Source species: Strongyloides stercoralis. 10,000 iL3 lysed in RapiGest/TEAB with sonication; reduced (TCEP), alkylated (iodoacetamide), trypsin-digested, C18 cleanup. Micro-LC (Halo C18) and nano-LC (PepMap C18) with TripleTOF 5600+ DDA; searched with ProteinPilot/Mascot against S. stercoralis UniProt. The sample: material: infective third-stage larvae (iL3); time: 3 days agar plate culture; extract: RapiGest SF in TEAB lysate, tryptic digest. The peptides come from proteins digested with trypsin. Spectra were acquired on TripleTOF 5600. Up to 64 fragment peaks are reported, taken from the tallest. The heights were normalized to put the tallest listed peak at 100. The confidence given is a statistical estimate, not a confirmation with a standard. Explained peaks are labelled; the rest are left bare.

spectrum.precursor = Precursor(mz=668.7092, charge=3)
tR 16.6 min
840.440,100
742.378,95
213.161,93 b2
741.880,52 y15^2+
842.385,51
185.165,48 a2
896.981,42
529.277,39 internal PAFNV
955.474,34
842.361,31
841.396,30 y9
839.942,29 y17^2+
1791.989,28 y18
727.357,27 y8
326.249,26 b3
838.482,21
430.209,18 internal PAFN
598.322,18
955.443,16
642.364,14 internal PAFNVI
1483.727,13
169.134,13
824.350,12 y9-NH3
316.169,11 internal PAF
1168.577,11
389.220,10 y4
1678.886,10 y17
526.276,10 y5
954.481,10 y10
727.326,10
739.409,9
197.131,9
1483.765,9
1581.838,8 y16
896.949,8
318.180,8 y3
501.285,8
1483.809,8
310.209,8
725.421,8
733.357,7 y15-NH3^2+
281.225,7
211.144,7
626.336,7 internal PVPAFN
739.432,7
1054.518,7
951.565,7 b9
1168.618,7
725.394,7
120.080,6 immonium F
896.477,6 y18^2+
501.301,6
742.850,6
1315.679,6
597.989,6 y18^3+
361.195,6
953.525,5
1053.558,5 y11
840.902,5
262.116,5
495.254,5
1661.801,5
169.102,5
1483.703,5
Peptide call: VILPVPAFNVINGGSHAGNK (prob. 99%)
Chemical formula: C91H146N26O25 | Monoisotopic mass: 2003.0952 Da | Explained intensity: 46% | Backbone bonds with an ion: 11 of 19 | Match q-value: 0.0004 | Protein match: Enolase (A0A0K0EI07) | Protein's organism: Strongyloides stercoralis | Residues the ladder does not order: V1-I2, P6-N9, G13-S15, G18-K20